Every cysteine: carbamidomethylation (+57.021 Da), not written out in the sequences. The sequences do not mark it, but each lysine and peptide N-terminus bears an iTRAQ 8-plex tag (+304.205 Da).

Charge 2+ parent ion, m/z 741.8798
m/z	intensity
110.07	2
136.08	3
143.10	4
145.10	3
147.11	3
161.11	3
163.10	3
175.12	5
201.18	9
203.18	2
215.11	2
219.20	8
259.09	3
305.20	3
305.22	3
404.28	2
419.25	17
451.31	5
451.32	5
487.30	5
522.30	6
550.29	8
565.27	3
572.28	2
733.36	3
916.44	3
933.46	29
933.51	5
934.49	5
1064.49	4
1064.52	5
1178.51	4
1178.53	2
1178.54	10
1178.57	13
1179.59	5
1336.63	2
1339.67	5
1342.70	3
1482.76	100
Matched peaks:
- y1+ +R, 175.12
- y5+, 565.27
- y9+, 933.46
- y10+ +M, 1064.49
- b1+ +N, 419.25
- b2+ +M, 550.29
- y2-NH3+, 215.11
- y9-NH3+, 916.44
- a2+, 522.30
- p-NH3++, 733.36
Leading candidate: NMPGTIMAMGR [very likely]
Modifications: only the fixed ones
Molecular formula: C54[13C]7H107N18[15N]O17S3
Calculated mass: 1481.7460 Da
Precursor mass error: -0.6 ppm
Backbone bonds with an ion: 4 of 10
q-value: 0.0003
Observed mass: 1481.745 Da

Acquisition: Taxonomy: Arachis hypogaea. The proteins were cleaved with trypsin. Mass spectrometer: TripleTOF 5600.